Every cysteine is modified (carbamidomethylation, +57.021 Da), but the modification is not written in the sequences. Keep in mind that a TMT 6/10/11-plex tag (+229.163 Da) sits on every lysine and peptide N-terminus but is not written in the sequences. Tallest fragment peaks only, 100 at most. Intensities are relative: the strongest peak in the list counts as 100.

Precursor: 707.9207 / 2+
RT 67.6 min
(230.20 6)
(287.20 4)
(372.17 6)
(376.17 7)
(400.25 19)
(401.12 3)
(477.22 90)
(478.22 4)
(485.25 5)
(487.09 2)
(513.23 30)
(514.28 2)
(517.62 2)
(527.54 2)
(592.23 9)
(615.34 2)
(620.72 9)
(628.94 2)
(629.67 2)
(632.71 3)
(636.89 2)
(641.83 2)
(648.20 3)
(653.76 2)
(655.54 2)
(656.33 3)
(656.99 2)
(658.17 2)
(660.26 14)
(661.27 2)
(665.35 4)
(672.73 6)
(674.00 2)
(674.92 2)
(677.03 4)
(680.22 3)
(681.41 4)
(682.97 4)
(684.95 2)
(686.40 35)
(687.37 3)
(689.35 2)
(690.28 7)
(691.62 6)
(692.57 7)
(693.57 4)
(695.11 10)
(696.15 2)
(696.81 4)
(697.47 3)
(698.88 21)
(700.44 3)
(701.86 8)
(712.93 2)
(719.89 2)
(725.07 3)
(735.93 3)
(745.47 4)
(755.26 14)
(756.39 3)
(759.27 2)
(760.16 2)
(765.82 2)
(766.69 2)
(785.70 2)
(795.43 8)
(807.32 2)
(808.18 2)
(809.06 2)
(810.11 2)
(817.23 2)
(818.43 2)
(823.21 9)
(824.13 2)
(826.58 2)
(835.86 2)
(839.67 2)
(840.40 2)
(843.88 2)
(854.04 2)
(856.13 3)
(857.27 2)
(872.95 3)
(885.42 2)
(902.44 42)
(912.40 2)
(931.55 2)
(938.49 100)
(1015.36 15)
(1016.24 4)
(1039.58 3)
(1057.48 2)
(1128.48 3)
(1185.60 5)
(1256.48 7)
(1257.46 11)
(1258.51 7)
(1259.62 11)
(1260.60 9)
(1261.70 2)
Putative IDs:
* GLIFYDTK | 99%
Modifications: only the fixed ones; Formula: C62[13C]8H109N11[15N]2O17; Monoisotopic mass: 1413.8273 Da; Precursor mass error: -0.4 ppm; Explained intensity: 59%; Backbone bonds with an ion: 7 of 7; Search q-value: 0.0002; Protein match: HECT domain E3 ubiquitin protein ligase 4 (Hectd4, E9Q2E4); Order taken from the database: none
Fragment assignments:
b1: 287.20
a2: 372.17
y1: 376.17
b2: 400.25
b2 iso1: 401.12
y2: 477.22
y2 iso1: 478.22
a3: 485.25
b3: 513.23
b3 iso1: 514.28
y3: 592.23
b4: 660.26
b4 iso1: 661.27
prec-H2O(2+): 698.88
y4: 755.26
y4 iso1: 756.39
b5: 823.21
b5 iso1: 824.13
y5-NH3: 885.42
y5: 902.44
b6: 938.49
y6: 1015.36
y6 iso1: 1016.24
b7: 1039.58
y7: 1128.48

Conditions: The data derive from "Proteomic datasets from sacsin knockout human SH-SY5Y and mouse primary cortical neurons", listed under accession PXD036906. Source organism: Mus musculus. The proteins were cleaved with trypsin. The data were collected using CID fragmentation. Fragment masses are of low resolution, good to about 0.5 m/z.